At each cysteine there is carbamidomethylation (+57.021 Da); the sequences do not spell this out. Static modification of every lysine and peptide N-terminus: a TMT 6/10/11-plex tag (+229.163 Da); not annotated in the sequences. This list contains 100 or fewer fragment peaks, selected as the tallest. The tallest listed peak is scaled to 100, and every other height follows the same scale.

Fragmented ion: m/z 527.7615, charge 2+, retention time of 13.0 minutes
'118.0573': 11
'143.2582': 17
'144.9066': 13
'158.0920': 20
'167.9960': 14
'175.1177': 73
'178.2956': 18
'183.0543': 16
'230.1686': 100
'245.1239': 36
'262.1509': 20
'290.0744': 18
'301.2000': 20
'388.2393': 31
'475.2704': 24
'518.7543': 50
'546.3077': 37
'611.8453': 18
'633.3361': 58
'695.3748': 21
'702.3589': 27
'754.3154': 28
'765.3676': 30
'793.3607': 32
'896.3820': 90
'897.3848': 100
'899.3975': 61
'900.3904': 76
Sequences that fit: {"ASSASCSR": "99%"}
PTMs: only the fixed ones | Chemical formula: C37[13C]4H72N13[15N]O16S | Calculated monoisotopic mass: 1053.5076 Da | Precursor error: +0.8 ppm | Bond coverage: 7 of 7 | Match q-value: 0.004 | Measured neutral mass: 1053.508 Da | Order not fixed by the main ion series: none
Identified fragments: y1 175.1177, y2 262.1509, y7 754.3154, b2 388.2393, b3 475.2704, b4 546.3077, b5 633.3361, b6 793.3607, y1-NH3 158.0920, y2-NH3 245.1239, precursor-H2O^2 518.7543, whole tag 230.1686

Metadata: Species listed for the study: Homo sapiens and Mus musculus. Sample conditions: method: TMT isobaric labelling, high pH reversed-phase fractionation, nanoLC-MS/MS DDA; fraction: fraction 3. The proteins were cleaved with trypsin. Dissociation method: HCD.